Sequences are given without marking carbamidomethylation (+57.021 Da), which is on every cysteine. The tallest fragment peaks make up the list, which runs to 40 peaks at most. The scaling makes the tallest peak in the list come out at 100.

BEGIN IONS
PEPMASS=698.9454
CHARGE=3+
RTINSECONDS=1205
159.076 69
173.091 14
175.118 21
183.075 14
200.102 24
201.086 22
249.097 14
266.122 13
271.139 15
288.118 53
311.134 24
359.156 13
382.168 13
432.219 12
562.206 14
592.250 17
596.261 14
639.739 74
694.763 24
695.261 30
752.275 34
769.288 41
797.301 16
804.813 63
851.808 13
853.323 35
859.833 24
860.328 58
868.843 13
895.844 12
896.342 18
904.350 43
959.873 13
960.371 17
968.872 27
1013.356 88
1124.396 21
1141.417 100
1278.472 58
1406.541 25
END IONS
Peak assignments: {"175.118": "y1 +R", "432.219": "y3 +QE", "592.250": "y4 +C", "752.275": "y5 +C", "853.323": "y6 +T", "1013.356": "y7 +C", "1141.417": "y8 +Q", "1278.472": "y9 +H", "639.739": "y9 2+", "1406.541": "y10 +Q", "769.288": "y11 2+ +M", "804.813": "y12 2+ +A", "868.843": "y13 2+ +Q", "904.350": "y14 2+ +A", "968.872": "y15 2+ +E", "159.076": "b2 +SA", "288.118": "b3 +E", "359.156": "b4 +A", "896.342": "b15 2+", "1124.396": "y8-NH3", "562.206": "y8-H2O 2+", "694.763": "y10-H2O 2+", "695.261": "y10-NH3 2+", "859.833": "y13-H2O 2+", "860.328": "y13-NH3 2+", "895.844": "y14-NH3 2+", "959.873": "y15-H2O 2+", "960.371": "y15-NH3 2+", "173.091": "internal-AE-CO", "183.075": "internal-AE-H2O", "200.102": "internal-AQ", "201.086": "internal-AE", "266.122": "internal-QH", "271.139": "internal-AQA"}
Assignment: SAEAQAMQHQCTCCQER (99%)
Elemental formula: C78H127N29O31S4
Mass error: +0.4 ppm
Matched intensity: 92%
Bond coverage: 15 of 16
Source protein: Mucin-5B (MUC5B, Q9HC84)
Residues: 5692-5708
Species: Homo sapiens
Measured neutral mass: 2093.814 Da
Order taken from the database: S1-A2

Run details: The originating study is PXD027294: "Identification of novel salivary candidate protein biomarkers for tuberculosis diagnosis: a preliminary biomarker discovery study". This sample is of Homo sapiens origin. Cleavage enzyme: trypsin. Setup: Q Exactive, HCD.